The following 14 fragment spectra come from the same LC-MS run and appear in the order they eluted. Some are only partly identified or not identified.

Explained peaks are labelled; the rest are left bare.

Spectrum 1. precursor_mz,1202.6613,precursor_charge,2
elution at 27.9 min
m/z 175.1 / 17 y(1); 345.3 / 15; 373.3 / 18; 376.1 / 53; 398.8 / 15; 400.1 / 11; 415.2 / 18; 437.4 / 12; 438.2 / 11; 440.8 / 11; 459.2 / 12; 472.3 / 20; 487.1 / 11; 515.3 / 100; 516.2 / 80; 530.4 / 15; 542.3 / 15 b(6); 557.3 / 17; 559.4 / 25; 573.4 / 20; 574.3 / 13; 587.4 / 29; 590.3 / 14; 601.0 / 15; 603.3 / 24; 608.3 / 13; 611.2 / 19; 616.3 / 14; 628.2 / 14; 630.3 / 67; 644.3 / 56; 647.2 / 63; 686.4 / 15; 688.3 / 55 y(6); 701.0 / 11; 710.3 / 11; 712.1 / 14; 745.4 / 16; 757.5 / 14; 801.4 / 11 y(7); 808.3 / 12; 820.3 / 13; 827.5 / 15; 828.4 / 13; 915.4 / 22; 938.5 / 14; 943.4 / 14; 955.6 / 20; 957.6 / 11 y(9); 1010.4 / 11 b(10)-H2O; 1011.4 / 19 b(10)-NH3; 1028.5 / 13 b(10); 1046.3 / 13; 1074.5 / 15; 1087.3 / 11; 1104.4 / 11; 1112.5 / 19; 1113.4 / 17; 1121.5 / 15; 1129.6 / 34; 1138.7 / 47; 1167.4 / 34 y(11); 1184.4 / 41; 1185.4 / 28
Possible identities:
1. VKGSIGSNERHALPGVIGDDLLR via the M+1 peak: 85%
2. another sequence or form: 15%
Calculated monoisotopic mass: 2402.3030 Da | Matched intensity: 13%

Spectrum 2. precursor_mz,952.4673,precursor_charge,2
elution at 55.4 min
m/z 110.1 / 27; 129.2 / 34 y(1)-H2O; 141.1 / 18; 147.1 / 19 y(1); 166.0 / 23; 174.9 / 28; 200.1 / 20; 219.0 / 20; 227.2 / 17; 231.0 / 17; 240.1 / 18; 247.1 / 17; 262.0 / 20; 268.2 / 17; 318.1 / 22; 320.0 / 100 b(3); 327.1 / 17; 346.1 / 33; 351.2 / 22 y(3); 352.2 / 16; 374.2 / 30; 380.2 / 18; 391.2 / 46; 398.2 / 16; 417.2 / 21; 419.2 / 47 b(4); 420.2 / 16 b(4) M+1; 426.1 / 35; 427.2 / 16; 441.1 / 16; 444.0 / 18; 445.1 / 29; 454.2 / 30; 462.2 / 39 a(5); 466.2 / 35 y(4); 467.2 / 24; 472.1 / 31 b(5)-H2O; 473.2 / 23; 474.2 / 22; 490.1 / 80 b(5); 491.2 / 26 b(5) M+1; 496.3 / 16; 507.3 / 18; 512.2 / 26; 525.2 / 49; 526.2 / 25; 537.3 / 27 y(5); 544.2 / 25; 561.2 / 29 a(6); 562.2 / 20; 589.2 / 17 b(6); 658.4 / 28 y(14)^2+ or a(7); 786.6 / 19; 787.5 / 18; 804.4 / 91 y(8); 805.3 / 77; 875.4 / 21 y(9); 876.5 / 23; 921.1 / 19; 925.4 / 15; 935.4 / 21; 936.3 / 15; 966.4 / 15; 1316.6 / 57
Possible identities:
1. GDM[Oxidation]VAVPASGQAPGLAN[Deamidated]GFK: 95%
Calculated monoisotopic mass: 1902.9146 Da | Matched intensity: 37%

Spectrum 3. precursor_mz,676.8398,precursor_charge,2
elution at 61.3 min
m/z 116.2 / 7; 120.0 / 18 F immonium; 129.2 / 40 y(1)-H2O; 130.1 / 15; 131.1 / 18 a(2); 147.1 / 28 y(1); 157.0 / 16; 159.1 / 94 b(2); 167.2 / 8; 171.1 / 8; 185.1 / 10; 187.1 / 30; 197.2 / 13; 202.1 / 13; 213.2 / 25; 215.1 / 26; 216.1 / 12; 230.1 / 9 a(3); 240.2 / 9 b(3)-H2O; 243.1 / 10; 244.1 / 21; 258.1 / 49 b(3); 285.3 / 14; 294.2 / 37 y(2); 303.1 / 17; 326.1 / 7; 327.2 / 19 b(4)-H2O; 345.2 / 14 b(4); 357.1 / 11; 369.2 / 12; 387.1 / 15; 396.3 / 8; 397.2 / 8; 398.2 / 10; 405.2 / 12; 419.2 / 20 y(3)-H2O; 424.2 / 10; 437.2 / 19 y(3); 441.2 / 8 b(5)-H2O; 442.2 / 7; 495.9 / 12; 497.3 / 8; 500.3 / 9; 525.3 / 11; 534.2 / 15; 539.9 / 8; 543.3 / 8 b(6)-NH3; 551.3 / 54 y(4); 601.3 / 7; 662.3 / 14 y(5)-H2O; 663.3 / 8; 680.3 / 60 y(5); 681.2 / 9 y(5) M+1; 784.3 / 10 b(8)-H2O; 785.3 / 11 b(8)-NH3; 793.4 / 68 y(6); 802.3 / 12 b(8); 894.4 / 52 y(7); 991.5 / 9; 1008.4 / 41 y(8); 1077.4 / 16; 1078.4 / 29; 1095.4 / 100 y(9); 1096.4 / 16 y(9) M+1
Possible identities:
1. TGVSNTLENE[Methyl]FK: 90%
Calculated monoisotopic mass: 1351.6620 Da | Matched intensity: 64%

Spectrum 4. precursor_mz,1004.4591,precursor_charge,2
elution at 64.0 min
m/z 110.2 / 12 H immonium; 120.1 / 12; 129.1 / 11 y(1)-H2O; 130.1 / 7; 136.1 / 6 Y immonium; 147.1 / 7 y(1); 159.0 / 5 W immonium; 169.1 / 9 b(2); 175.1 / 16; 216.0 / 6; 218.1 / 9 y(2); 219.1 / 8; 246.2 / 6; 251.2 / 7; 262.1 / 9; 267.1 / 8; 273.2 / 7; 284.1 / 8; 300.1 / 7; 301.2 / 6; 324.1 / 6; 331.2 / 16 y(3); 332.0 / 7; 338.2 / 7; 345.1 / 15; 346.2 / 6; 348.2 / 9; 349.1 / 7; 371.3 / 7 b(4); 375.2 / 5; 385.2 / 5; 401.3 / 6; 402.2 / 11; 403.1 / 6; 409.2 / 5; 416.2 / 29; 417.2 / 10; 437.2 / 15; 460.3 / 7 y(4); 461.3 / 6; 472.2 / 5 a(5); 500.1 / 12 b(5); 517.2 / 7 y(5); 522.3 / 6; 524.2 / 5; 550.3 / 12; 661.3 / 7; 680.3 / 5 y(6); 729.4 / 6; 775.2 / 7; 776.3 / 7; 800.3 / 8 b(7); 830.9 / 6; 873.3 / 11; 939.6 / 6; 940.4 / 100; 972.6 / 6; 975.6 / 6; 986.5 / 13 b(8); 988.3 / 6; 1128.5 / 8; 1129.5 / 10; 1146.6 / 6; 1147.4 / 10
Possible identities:
1. [Delta:H(2)C(2)]-AASDEYHWDLNYGEIAK: 85%
2. another sequence or form: 15%
Calculated monoisotopic mass: 2006.9010 Da | Matched intensity: 22%

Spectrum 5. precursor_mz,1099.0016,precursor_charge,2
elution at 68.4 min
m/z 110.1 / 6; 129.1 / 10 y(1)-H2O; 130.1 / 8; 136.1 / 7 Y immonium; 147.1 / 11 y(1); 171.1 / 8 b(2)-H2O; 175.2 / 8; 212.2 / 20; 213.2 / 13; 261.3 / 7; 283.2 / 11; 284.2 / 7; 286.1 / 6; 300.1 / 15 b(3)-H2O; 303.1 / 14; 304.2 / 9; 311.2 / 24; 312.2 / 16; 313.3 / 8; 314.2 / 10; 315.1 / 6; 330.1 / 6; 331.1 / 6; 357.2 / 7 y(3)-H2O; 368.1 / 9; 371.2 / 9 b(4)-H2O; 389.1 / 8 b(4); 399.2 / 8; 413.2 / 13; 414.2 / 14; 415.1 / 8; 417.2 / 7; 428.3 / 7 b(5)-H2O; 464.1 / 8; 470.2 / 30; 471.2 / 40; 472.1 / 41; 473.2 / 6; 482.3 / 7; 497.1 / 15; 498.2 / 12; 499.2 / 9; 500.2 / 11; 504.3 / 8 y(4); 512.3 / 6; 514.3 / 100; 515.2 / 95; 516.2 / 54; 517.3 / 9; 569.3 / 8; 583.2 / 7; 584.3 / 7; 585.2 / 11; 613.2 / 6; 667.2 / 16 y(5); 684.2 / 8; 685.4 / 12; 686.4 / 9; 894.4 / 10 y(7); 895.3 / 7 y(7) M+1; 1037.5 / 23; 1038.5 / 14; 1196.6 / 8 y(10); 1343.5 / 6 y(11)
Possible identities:
1. STEAGGSYTFSSQNIYD[Methyl]EVK: 25%
2. STEAGGSYTFSSQNIYDE[Methyl]VK: 15%
3. another sequence or form: 60%
Positional isomers that this scan does not fully resolve.

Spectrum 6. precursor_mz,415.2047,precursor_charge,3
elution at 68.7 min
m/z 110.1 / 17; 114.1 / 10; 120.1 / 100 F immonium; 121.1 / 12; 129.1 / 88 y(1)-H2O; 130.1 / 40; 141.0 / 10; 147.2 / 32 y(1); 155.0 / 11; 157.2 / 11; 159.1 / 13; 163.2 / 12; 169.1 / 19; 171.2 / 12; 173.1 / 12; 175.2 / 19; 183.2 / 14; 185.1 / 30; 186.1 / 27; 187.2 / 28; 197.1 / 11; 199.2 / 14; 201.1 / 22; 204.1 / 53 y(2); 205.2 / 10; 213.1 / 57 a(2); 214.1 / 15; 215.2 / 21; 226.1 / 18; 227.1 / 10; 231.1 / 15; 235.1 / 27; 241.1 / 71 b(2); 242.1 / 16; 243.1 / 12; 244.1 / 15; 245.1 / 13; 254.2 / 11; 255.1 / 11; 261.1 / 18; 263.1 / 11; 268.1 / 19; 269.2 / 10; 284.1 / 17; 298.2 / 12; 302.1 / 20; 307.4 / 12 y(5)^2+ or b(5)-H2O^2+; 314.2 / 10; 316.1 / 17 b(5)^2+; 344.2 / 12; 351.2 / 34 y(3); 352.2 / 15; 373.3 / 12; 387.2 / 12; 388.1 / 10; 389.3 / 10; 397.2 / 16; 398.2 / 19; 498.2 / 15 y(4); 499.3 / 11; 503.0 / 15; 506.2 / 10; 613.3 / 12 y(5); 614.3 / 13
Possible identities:
1. [Delta:H(2)C(2)]-VDFDKDFFGK: 85%
2. another sequence or form: 15%
Calculated monoisotopic mass: 1242.5921 Da | Matched intensity: 38%

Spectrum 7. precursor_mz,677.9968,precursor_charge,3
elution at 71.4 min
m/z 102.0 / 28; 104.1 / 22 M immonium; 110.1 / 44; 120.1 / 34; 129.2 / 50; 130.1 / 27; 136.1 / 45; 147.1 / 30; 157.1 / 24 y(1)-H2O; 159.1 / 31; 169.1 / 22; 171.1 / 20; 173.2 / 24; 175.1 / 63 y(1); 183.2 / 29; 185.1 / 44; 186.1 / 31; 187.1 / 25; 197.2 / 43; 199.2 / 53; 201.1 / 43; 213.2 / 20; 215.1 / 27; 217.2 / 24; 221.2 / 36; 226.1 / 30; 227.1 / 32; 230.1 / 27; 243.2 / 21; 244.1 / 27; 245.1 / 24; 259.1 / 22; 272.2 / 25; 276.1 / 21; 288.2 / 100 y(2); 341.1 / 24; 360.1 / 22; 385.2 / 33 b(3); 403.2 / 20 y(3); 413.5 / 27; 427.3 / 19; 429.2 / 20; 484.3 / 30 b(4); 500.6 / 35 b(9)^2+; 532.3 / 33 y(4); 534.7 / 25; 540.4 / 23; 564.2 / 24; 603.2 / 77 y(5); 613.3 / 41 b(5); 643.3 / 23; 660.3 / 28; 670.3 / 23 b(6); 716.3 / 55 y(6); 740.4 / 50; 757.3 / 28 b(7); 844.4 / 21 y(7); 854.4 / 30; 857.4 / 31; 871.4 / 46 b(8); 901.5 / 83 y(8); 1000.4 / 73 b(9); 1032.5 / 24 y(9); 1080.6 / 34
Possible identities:
1. RIDVEGSNEMGQLAEN[Deamidated]LR: 99%
Calculated monoisotopic mass: 2030.9691 Da | Matched intensity: 38%

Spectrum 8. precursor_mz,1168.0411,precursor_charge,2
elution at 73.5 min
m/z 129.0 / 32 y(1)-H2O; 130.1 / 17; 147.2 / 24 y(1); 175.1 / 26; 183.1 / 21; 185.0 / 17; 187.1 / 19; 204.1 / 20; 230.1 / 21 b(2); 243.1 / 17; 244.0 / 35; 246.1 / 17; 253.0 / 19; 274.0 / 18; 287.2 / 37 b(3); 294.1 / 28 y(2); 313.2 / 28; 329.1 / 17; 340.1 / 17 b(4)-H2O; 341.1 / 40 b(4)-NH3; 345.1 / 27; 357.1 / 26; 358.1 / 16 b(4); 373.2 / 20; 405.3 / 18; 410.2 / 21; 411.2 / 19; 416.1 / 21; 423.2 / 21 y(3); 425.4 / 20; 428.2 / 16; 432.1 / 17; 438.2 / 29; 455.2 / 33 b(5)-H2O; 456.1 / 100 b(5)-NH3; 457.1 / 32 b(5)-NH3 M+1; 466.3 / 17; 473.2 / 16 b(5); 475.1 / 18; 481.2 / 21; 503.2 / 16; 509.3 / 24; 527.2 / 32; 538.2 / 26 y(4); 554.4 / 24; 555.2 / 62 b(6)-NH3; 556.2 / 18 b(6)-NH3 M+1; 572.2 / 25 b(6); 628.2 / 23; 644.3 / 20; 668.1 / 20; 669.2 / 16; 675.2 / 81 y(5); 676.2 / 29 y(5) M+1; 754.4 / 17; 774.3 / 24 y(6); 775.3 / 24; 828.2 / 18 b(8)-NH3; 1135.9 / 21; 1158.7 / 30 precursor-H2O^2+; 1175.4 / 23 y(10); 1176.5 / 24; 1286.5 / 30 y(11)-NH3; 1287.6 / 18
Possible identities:
1. QTGADVLC[Carbamidomethyl]WQGAC[Carbamidomethyl]IVHDEFK via the M+1 peak: 99%
Calculated monoisotopic mass: 2333.0569 Da | Matched intensity: 48%

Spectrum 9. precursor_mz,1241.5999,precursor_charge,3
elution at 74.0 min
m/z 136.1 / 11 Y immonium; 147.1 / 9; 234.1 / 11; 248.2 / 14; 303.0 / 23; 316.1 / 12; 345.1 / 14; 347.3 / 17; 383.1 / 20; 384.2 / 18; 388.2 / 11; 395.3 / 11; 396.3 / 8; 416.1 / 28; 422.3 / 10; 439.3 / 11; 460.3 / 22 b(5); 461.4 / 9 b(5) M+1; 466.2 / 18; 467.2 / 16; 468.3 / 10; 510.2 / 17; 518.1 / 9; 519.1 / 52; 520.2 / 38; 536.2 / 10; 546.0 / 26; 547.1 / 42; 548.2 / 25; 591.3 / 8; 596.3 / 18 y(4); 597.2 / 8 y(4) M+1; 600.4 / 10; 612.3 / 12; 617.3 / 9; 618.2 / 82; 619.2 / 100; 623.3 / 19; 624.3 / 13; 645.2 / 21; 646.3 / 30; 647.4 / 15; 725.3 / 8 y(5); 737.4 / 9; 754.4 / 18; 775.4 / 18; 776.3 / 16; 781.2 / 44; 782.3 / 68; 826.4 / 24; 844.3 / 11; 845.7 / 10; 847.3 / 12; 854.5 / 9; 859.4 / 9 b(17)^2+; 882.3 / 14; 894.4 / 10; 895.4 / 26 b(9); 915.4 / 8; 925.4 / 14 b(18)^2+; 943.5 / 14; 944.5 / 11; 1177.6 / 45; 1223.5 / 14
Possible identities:
1. GMAAEGNTYTGFLYAGLMIDKQGNPK[Carbamidomethyl]VIEFNC[Carbamidomethyl]R: 15%
2. GMAAEGNTYTGFLYAGLMIDK[Carbamidomethyl]QGNPKVIEFNC[Carbamidomethyl]R: 15%
3. GMAAEGNTYTGFLYAGLMIDKQGNPKVIE[Carbamidomethyl]FNC[Carbamidomethyl]R: 10%
4. another sequence or form: 60%
Positional isomers that this scan does not fully resolve.

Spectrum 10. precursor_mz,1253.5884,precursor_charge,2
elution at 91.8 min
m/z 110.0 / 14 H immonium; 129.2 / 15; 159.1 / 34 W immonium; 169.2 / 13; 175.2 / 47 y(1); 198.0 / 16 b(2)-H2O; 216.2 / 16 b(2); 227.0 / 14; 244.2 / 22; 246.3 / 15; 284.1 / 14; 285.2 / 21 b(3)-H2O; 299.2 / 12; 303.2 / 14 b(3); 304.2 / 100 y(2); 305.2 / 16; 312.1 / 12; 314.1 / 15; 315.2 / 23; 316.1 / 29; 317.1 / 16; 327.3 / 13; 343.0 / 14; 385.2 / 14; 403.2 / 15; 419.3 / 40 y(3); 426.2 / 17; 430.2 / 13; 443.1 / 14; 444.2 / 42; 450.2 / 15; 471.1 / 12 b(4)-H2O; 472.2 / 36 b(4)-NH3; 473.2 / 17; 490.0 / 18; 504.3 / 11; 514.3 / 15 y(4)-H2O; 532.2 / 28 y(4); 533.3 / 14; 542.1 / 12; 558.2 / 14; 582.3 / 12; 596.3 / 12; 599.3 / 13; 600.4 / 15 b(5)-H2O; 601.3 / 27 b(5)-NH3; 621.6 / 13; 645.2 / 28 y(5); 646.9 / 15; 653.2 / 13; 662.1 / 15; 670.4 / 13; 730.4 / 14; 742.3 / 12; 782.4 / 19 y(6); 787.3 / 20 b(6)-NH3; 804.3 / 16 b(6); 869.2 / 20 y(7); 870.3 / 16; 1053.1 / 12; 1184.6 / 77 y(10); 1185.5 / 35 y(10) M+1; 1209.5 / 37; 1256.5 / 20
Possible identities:
1. QSSWEWNFGQAPAFSHLLDER via the M+1 peak: 99%
Calculated monoisotopic mass: 2504.1509 Da | Matched intensity: 49%

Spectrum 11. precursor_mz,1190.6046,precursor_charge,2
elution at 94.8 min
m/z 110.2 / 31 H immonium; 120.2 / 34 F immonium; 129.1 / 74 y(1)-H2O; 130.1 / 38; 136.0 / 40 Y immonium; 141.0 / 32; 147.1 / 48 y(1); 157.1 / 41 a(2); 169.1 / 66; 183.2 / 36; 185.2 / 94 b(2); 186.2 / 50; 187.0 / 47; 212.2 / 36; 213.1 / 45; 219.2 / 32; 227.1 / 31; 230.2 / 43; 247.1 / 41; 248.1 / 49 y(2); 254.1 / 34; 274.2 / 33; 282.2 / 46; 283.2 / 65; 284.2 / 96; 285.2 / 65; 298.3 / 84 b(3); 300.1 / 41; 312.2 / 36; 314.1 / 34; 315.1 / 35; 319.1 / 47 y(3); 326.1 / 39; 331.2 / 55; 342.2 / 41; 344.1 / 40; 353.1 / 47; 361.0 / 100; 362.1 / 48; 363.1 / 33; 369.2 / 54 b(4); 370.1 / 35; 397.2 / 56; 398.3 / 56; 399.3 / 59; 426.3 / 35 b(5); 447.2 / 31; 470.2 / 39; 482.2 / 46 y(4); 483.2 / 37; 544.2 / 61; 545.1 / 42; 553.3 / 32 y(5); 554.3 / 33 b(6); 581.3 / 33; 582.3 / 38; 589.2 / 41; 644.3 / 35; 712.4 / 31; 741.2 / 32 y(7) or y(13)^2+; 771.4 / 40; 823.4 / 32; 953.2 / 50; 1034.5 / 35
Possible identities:
1. ALLAGQSGISLIDHFDTSAYATK via the M+1 peak: 20%
2. ALLAGQ[Deamidated]SGISLIDHFDTSAYATK: 15%
3. another sequence or form: 65%
Deamidation and a 13C precursor both add about 1 Da.

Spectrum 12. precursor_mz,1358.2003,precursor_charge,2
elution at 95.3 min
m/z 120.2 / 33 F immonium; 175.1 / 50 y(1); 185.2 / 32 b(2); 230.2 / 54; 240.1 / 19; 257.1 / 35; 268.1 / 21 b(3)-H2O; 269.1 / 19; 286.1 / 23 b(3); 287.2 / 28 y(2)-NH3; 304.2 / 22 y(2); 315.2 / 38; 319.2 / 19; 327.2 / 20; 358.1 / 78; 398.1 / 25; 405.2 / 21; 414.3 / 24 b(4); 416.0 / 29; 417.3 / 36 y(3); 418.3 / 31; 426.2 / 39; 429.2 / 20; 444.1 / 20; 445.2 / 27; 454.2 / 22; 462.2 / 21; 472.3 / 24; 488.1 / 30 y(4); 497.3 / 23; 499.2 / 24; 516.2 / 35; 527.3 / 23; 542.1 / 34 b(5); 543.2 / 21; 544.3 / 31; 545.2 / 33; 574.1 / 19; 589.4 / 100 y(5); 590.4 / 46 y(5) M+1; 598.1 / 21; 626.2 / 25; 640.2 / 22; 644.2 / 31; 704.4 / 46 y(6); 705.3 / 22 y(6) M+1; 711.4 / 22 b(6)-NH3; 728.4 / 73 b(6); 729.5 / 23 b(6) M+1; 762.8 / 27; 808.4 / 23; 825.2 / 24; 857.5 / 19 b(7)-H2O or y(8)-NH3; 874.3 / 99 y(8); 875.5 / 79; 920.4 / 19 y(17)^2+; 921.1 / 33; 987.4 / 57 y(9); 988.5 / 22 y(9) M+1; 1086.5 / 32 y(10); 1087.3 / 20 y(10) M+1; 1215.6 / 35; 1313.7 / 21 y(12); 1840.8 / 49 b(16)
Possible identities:
1. AITQQWFPGNEEVQVIGLDTALER via the M+1 peak: 85%
2. AITQQWFPGN[Deamidated]EEVQVIGLDTALER: 10%
Deamidation and a 13C precursor both add about 1 Da.
Calculated monoisotopic mass: 2713.3711 Da | Matched intensity: 48%

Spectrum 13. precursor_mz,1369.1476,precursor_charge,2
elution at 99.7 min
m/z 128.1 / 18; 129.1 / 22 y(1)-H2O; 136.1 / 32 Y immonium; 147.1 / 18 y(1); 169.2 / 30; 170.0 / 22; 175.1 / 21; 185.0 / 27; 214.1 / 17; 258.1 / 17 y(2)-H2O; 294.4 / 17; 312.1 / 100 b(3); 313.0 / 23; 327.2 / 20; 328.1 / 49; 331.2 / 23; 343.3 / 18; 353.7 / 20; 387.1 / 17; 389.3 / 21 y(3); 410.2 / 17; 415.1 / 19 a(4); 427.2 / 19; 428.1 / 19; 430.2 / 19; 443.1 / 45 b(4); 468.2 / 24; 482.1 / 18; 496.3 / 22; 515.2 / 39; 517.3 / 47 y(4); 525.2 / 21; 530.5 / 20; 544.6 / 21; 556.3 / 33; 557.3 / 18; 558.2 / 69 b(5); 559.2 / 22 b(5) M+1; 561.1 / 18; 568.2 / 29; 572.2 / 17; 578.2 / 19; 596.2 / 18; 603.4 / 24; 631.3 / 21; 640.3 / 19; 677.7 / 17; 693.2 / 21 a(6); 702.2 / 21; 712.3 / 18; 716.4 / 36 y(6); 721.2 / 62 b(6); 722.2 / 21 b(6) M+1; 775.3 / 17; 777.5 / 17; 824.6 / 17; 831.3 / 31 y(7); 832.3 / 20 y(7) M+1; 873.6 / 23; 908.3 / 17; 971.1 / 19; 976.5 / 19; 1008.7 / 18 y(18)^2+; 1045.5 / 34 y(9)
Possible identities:
1. DPVMDYPAM[Oxidation]AQDLLDTLDAQQIEK via the M+1 peak: 90%
Calculated monoisotopic mass: 2735.2670 Da | Matched intensity: 40%

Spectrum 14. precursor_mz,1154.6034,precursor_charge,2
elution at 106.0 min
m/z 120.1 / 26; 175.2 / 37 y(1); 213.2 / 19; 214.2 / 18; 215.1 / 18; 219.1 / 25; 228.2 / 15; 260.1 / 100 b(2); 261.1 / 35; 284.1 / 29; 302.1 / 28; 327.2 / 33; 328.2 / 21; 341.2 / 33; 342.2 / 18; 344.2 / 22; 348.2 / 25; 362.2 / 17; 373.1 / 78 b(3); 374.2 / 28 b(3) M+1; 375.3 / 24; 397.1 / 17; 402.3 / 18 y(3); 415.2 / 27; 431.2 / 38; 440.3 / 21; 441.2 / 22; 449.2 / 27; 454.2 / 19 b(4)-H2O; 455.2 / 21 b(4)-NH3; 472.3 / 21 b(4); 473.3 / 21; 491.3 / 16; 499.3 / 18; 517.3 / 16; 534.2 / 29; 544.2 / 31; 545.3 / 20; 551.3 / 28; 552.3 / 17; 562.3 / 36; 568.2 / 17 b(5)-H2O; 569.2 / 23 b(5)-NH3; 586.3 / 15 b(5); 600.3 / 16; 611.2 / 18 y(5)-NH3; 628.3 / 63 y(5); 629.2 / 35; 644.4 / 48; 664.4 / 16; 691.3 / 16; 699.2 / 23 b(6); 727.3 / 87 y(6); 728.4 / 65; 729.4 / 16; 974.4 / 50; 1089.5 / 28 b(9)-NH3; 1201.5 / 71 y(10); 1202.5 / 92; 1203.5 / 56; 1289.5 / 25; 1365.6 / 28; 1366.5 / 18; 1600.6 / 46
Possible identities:
1. MQLVNLLMYPVYDVPEQVR via the M+1 peak: 99%
Calculated monoisotopic mass: 2306.1803 Da | Matched intensity: 34%

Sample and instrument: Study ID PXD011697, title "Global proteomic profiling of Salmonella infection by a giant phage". The sample under study is from Salmonella phage SPN3US. Conditions of this sample: material: cells; medium: M9CA medium with glucose. The sample was digested using trypsin. The instrument in this experiment was Orbitrap Fusion Lumos. Expect fragment mass errors of up to 0.5 m/z.